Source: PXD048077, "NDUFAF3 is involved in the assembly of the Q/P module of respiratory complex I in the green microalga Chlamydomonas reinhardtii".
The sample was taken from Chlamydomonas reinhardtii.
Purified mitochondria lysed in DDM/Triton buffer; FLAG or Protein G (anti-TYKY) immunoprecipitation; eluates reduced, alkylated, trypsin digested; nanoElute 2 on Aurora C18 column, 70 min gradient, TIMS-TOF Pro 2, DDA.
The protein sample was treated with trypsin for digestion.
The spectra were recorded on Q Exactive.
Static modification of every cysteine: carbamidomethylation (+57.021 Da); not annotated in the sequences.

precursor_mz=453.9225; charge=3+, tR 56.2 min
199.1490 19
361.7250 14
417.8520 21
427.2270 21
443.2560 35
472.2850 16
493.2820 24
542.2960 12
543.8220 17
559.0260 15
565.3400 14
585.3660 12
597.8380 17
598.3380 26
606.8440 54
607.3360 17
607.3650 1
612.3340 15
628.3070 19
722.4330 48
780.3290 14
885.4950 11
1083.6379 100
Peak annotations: 472.2850 (y(4)) | 585.3660 (y(5) +L) | 722.4330 (y(6) +H) | 361.7250 (y(6)++) | 885.4950 (y(7) +Y) | 443.2560 (y(7)++) | 1083.6379 (y(9) +VV) | 606.8440 (y(10)++ +E) | 597.8380 (y(10)-H2O++) | 598.3380 (y(10)-NH3++)
Peptide call: FEVVYHLLSPR 0.99
Chemical formula: C65H98N16O16
Monoisotopic mass: 1358.7347 Da
Precursor mass error: +8.1 ppm
Share of listed intensity explained: 61%
Order not fixed by the main ion series: L8-R11